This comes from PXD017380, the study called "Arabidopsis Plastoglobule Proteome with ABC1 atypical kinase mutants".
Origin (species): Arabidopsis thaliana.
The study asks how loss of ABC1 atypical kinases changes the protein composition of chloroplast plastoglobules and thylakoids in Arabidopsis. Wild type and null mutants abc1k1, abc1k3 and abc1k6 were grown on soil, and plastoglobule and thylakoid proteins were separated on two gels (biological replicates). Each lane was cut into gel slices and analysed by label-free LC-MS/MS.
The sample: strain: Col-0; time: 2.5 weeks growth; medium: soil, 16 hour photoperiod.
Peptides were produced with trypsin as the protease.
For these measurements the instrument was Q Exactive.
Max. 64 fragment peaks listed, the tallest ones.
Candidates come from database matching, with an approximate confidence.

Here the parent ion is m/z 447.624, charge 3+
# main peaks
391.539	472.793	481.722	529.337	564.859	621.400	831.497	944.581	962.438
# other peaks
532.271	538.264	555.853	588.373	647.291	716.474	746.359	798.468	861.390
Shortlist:
#1 VIAILDKIKAEK, firm, 99%
Modified residues: none; Elemental formula: C62H113N15O17; Calculated monoisotopic mass: 1339.8439 Da; Cleavages seen: 7 of 11; Observed mass: 1339.850 Da; Order not fixed by the main ion series: I8-K12
Ion assignments: 564.859 (y10 2+) | 944.581 (y8) | 472.793 (y8 2+) | 831.497 (y7) | 621.400 (y11 2+) | 529.337 (y9 2+) | 716.474 (y6) | 588.373 (y5) | 555.853 (y10-H2O 2+)